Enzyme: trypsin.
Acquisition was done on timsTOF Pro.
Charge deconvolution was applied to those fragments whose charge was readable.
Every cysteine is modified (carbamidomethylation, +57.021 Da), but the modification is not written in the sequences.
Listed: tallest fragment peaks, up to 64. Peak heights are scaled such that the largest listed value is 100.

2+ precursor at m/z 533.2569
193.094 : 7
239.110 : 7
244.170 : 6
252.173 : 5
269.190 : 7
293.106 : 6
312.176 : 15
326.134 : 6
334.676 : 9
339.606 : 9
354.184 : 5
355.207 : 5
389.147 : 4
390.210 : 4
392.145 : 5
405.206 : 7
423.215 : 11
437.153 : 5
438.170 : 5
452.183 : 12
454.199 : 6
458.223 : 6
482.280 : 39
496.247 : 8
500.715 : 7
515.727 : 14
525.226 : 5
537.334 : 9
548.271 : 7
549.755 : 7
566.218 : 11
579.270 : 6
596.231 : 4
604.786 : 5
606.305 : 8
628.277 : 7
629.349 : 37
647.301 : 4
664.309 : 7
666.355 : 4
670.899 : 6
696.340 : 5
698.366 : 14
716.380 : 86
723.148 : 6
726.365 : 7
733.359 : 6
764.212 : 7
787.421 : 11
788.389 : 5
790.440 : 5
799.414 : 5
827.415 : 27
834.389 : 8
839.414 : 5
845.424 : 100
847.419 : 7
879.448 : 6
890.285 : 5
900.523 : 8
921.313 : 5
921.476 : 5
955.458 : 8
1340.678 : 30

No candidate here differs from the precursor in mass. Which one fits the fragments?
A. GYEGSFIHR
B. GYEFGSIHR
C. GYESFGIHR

GYESFGIHR, choice C.

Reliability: 0.99
Annotation:
m/z 312.176: y2
m/z 482.280: y4
m/z 629.349: y5
m/z 716.380: y6
m/z 845.424: y7
m/z 423.215: y7²⁺
m/z 698.366: y6-H2O
m/z 827.415: y7-H2O
m/z 566.218: b5-H2O
m/z 193.094: a2